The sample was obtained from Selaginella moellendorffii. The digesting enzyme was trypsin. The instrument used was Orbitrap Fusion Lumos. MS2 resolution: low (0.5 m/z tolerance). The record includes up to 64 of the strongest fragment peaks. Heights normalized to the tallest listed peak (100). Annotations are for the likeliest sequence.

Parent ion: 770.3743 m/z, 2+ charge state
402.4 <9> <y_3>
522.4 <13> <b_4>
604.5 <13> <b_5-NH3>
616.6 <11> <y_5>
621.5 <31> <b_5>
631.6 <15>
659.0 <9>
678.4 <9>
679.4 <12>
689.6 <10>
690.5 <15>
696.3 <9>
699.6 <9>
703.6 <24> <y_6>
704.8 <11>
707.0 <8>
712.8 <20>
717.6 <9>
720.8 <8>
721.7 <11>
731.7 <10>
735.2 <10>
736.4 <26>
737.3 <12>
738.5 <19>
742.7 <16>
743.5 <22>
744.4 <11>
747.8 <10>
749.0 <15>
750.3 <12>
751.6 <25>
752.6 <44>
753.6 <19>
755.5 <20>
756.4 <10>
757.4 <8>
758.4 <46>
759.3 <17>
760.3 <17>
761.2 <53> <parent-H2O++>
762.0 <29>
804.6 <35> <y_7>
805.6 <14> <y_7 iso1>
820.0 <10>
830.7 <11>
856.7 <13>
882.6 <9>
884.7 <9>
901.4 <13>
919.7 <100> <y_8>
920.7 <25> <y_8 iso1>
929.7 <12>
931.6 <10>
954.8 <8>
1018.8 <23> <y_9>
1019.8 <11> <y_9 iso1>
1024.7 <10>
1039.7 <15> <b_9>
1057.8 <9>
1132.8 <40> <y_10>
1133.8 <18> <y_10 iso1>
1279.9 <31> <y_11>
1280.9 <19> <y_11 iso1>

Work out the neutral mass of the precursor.
It comes to 1538.734 Da, via (m/z − 1.00728) × 2.

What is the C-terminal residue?
R, arginine.

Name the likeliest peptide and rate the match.
PYFNVDTSDVVQR
Conf.: confident

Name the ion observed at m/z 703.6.
The ion y_6 accounts for m/z 703.6: the last 6 residues (SDVVQR), charge 1+.

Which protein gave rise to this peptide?
Protein YIP (SELMODRAFT_447419, D8SZA3), residues 81 to 93; it is shared, with other genes numbering 1.

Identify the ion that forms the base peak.
The signal at m/z 919.7 corresponds to y_8, namely the last 8 residues (DTSDVVQR), charge 1+.